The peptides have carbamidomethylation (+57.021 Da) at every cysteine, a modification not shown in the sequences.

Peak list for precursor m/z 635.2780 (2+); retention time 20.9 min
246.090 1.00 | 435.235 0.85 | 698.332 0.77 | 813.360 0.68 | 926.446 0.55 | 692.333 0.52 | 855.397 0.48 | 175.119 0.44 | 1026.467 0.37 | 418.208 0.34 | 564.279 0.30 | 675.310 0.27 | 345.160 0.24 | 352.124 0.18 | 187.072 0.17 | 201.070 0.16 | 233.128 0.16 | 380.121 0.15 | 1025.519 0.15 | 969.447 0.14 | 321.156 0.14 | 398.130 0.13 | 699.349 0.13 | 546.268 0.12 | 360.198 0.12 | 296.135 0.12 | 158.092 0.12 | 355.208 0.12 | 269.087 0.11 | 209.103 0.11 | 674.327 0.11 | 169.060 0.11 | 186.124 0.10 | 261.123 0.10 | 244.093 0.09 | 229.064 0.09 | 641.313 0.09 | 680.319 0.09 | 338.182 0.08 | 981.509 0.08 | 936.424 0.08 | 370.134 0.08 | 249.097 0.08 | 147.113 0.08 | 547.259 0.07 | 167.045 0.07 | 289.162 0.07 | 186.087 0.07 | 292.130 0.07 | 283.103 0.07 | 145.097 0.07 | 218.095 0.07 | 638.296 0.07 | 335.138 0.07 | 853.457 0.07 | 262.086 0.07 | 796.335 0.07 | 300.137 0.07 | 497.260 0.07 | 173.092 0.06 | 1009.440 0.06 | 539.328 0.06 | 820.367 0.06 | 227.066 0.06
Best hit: GGEGNYQEPYR
Probability: 99%
Molecular formula: C54H76N16O20; Precursor error: -0.6 ppm; Matched intensity: 46%; Source protein: alpha-glucosidase (MMYC01_204892, A0A175VZG2); Residues: 297-307; Neutral mass: 1268.541 Da; Residues the ladder does not order: G1-E3
Peak labels: 175.119 -> y1; 338.182 -> y2; 435.235 -> y3; 564.279 -> y4; 692.333 -> y5; 855.397 -> y6; 969.447 -> y7; 1026.467 -> y8; 244.093 -> b3; 158.092 -> y1-NH3; 321.156 -> y2-NH3; 418.208 -> y3-NH3; 546.268 -> y4-H2O; 547.259 -> y4-NH3; 674.327 -> y5-H2O; 675.310 -> y5-NH3; 1009.440 -> y8-NH3; 283.103 -> b4-H2O; 398.130 -> b5-NH3; 169.060 -> internal GE-H2O; 187.072 -> internal GE; 233.128 -> internal PY-CO; 261.123 -> internal PY; 292.130 -> internal YQ; 335.138 -> internal GNY

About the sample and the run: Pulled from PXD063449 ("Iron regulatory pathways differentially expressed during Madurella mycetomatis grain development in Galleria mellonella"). Sample: Madurella mycetomatis. The sample: strain: MM55; material: mycelia; treatment: iron limitation; time: 7 days; medium: iron-deplete yeast nitrogen base with glucose and glutamine, pH 6.5; extract: SDS lysate, FASP tryptic digest. Proteins were proteolysed with trypsin. Note that the data were acquired on Q Exactive with HCD fragmentation.